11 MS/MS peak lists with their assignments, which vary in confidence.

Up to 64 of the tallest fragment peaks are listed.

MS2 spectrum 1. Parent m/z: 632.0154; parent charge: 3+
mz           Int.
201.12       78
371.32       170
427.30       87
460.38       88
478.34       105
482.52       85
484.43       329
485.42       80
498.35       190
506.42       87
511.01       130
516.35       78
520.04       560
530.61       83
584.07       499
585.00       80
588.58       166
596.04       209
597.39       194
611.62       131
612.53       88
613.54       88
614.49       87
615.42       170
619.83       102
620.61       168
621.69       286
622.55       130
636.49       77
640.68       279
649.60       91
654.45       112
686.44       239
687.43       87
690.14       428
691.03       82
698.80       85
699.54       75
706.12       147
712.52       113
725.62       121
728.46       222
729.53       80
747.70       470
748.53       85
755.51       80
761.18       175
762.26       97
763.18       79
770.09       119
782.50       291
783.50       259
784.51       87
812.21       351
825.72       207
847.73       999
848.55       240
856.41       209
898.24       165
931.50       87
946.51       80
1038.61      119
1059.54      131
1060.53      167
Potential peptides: unidentified

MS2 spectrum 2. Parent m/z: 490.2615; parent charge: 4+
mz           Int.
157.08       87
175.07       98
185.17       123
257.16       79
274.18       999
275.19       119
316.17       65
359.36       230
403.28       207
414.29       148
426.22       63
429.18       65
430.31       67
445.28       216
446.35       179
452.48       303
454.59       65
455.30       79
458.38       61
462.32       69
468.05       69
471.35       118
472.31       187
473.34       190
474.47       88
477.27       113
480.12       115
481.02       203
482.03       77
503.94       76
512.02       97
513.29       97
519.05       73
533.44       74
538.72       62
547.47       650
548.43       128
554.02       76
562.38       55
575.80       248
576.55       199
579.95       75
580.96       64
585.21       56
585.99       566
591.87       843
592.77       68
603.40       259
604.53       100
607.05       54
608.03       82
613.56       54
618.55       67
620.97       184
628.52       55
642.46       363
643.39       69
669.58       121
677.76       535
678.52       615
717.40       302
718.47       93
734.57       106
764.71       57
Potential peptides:
* AIMIAHTLGNAFNLSEVR with an M+1 precursor, confident, 99%
Modifications: none
Matched intensity: 48%
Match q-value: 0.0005
Order not shown by the fragments: A1-I2, I4-L8, G9-N10
Annotation: 274.18 = y2; 591.87 = y16^3; 547.47 = b11^2; 677.76 = b13^2; 717.40 = y6; 603.40 = y5; 359.36 = y6^2; 403.28 = y3; 472.31 = y4-H2O or a5; 620.97 = b12^2; 185.17 = b2; 734.57 = b14^2; 604.53 = y5 isotope; 175.07 = y1; 512.02 = b10^2; 718.47 = y6 isotope; 157.08 = a2 or y1-H2O; 257.16 = y2-NH3; 554.02 = y10^2; 316.17 = b3

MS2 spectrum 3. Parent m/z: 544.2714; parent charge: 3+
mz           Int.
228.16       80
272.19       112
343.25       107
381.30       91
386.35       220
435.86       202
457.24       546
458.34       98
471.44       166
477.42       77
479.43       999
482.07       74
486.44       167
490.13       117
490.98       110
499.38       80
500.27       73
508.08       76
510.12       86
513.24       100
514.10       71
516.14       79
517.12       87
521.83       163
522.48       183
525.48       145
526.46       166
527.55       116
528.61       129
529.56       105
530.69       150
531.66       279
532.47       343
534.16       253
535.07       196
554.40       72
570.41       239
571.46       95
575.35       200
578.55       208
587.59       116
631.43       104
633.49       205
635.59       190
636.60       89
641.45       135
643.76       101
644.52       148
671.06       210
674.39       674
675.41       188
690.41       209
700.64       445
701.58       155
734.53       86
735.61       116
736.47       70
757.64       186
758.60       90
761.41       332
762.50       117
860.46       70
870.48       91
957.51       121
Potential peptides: unassigned

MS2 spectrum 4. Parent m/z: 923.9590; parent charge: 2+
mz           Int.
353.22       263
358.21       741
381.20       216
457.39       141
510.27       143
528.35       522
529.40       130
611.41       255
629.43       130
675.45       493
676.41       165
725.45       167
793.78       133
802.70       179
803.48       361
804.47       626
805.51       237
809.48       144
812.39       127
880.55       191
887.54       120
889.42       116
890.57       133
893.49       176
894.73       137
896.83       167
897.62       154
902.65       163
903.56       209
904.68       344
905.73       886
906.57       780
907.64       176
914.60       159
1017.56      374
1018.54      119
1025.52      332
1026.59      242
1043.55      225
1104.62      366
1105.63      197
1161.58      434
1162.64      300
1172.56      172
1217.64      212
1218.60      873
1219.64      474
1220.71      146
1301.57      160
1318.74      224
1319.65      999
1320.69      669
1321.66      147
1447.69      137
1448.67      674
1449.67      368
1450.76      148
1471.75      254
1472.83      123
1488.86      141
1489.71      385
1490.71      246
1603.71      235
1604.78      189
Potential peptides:
* EIGVETGGSNVQ(+0.98)FAVNPK, probable, 95%
Modifications: deamidation on Q12
Matched intensity: 68%
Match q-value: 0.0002
Order not shown by the fragments: E1-I2, G3-V4, P17-K18
Annotation: 1319.65 = y13; 1218.60 = y12; 358.21 = y3; 1448.67 = y14; 1320.69 = y13 isotope; 804.47 = y7; 528.35 = y5; 675.45 = y6; 1219.64 = y12 isotope; 1161.58 = y11; 1489.71 = b15; 1017.56 = y9; 1449.67 = y14 isotope; 1104.62 = y10; 1025.52 = b11-H2O; 1162.64 = y11 isotope; 611.41 = b6-H2O; 1471.75 = b15-H2O; 1490.71 = b15 isotope; 1026.59 = b11-H2O isotope; 805.51 = y7 isotope; 1603.71 = b16; 1043.55 = b11; 381.20 = b4-H2O; 903.56 = y8; 1105.63 = y10 isotope; 1604.78 = y16; 1172.56 = b12; 725.45 = b8-H2O; 676.41 = y6 isotope; 1301.57 = b13-H2O; 510.27 = b5-H2O; 457.39 = y4; 629.43 = b6; 529.40 = y5 isotope; 812.39 = b9-H2O; 1472.83 = b15-H2O isotope; 1018.54 = y9 isotope

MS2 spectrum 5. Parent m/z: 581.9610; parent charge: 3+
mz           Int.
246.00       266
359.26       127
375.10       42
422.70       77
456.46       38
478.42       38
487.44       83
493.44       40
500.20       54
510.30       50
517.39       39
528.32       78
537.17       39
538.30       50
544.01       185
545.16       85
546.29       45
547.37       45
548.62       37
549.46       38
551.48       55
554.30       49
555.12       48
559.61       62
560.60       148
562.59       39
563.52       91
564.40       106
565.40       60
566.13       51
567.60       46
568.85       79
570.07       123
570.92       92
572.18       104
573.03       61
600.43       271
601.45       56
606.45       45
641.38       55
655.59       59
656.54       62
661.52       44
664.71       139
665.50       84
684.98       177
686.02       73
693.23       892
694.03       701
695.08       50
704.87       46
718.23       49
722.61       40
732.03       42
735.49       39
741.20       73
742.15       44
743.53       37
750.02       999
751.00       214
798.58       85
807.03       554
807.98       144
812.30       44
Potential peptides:
* MNIGQ(+0.98)ILETHLGM(+15.99)AAK, probable, 95%
Modifications: deamidation on Q5 and oxidation on M13
Matched intensity: 48%
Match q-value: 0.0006
Order not shown by the fragments: T9-H10, L11-K16
Annotation: 750.02 = y14^2; 693.23 = y13^2; 807.03 = y15^2; 600.43 = y11^2; 246.00 = b2; 544.01 = y10^2; 664.71 = y12^2; 359.26 = b3; 570.07 = b10^2; 487.44 = y9^2; 422.70 = y8^2

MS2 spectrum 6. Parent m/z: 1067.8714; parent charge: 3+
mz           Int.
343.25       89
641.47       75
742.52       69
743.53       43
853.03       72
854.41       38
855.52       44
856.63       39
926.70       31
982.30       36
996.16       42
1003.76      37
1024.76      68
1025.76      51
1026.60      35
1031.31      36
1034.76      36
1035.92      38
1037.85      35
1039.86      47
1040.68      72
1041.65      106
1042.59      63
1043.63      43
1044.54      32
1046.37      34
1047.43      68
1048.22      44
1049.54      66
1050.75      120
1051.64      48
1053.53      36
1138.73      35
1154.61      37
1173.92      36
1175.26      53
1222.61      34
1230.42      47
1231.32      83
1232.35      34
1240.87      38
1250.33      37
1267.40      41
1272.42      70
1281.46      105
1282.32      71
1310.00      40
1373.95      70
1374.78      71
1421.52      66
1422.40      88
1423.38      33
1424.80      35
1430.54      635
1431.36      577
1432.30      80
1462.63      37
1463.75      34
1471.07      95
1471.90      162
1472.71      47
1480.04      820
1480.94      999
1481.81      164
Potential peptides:
* HIGPDAAQQQEMLN(+0.98)AVGAESLNALTGQIVPK, unlikely, 35%
* HIGPDAAQQQEMLNAVGAESLN(+0.98)ALTGQIVPK, unlikely, 10%
* HIGPDAAQQQ(+0.98)EMLNAVGAESLNALTGQIVPK, unlikely, 10%
* HIGPDAAQQ(+0.98)QEMLNAVGAESLNALTGQIVPK, unlikely, 10%
Localization is not certain.
Annotation for the first candidate: 1480.94 = y15-NH3; 1480.04 = b29^2; 1430.54 = b28^2; 1481.81 = y15-NH3 isotope; 1281.46 = b25^2; 1471.07 = b29-H2O^2; 343.25 = y3; 641.47 = y6; 1040.68 = y10; 853.03 = b16^2; 1373.95 = b27^2; 742.52 = y7; 855.52 = y8; 743.53 = y7 isotope; 1240.87 = y12; 1138.73 = b22^2; 926.70 = y9

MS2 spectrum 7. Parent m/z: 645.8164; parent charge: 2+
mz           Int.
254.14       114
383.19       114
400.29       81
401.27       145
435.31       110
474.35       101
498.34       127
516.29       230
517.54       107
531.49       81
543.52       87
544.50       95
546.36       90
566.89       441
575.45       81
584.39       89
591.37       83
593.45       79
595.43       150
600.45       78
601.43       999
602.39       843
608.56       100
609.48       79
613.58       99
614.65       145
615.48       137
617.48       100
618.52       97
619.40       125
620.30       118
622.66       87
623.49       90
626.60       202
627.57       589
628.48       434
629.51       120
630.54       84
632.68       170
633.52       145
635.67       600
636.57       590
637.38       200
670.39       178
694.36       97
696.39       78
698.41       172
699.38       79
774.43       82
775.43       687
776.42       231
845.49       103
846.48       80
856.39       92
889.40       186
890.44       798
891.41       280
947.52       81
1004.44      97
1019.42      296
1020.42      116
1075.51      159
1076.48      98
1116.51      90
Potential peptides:
* GTLEDPNQ(+0.98)FIR, possible, 55%
* GTLEDPN(+0.98)QFIR, possible, 40%
Localization is not certain.
Annotation for the first candidate: 890.44 = y7; 775.43 = y6; 566.89 = y9^2; 1019.42 = y8; 891.41 = y7 isotope; 776.42 = y6 isotope; 516.29 = b5; 401.27 = b4; 1020.42 = y8 isotope; 383.19 = b4-H2O; 254.14 = b3-H2O; 435.31 = y3; 617.48 = y10^2; 856.39 = b8; 546.36 = y4-H2O; 1116.51 = b10

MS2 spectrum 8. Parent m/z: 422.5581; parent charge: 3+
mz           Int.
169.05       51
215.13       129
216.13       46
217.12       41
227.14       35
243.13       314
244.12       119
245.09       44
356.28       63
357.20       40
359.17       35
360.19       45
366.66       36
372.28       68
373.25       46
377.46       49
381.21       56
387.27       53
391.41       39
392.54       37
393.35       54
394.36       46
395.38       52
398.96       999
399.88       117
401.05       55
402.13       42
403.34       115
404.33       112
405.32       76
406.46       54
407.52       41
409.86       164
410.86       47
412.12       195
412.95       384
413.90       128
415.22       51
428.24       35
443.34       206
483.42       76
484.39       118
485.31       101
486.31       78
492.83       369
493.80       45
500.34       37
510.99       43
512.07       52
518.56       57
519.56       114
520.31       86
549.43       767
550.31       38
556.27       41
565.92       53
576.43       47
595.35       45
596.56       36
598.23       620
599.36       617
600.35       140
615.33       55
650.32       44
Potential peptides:
* APLVMVVDHQ(+0.98)R, probable, 90%
Modifications: deamidation on Q10
Matched intensity: 44%
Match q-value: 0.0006
Order not shown by the fragments: M5-V7, H9-R11
Annotation: 398.96 = y10^3; 549.43 = y9^2; 598.23 = y10^2; 412.95 = b8^2; 492.83 = y8^2; 443.34 = y7^2; 381.21 = b4; 169.05 = b2; 556.27 = y4

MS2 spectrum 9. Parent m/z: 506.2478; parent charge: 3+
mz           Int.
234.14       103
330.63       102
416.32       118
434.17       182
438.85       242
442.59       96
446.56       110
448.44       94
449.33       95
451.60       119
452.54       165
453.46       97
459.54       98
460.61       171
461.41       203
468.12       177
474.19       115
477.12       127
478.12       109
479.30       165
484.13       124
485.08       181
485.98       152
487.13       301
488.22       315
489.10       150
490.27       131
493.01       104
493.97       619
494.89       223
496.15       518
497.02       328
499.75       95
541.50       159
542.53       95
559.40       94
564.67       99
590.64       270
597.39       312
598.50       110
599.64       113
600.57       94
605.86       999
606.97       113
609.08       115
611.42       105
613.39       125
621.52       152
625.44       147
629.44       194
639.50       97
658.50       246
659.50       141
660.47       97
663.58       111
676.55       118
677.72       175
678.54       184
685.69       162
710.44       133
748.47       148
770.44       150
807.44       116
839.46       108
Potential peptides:
* KISW(+31.99)MEIYTGEK, possible, 50%
* KISWM(+31.99)EIYTGEK, unlikely, 35%
Localization is not certain.
Annotation for the first candidate: 597.39 = y5; 678.54 = b5; 434.17 = y4; 621.52 = b10^2; 710.44 = y6; 807.44 = b6; 598.50 = y5 isotope; 839.46 = y7

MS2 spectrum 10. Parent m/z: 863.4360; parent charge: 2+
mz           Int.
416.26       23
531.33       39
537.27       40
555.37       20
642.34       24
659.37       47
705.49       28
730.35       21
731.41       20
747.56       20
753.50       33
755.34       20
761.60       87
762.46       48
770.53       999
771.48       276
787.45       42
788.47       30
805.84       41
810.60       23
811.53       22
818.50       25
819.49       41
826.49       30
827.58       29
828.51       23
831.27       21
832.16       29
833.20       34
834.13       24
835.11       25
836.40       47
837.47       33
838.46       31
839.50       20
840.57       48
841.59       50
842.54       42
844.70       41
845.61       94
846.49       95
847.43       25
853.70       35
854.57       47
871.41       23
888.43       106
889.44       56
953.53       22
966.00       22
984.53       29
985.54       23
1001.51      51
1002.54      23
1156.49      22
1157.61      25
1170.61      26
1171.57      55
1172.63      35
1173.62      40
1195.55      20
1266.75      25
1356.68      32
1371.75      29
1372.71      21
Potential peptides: not identified

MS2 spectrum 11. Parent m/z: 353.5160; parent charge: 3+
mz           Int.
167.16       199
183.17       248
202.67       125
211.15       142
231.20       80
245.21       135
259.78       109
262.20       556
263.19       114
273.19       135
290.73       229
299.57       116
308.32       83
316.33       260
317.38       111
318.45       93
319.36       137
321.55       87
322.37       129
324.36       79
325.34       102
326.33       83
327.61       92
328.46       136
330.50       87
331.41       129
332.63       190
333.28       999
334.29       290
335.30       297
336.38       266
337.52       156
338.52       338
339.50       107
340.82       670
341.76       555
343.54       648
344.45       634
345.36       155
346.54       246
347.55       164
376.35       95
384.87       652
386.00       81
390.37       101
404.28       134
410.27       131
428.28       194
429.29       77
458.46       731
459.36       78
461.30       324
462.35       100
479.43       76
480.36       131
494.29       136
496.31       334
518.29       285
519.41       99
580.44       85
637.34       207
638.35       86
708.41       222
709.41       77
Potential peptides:
* (+42.01)-TFHIGGAASR, likely, 75%
Annotation: 333.28 = y3; 458.46 = y9^2; 384.87 = y8^2; 262.20 = y2; 461.30 = y5; 518.29 = y6; 316.33 = y7^2; 708.41 = b7-H2O; 428.28 = b3; 328.46 = b6^2; 273.19 = b2-H2O; 245.21 = y2-NH3; 404.28 = y4; 410.27 = b3-H2O; 259.78 = y6^2; 462.35 = y5 isotope; 519.41 = y6 isotope; 231.20 = y5^2; 709.41 = b7-H2O isotope; 429.29 = b3 isotope

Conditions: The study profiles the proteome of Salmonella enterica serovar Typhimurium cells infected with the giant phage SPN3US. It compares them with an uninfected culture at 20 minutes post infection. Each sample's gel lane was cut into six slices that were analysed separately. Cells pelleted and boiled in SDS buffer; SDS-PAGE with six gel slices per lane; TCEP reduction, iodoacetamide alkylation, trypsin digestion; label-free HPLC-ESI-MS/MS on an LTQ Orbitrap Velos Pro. The protein sample was treated with trypsin for digestion. Measurements were performed with LTQ Orbitrap Velos as the instrument. MS2 resolution: low (0.5 m/z tolerance).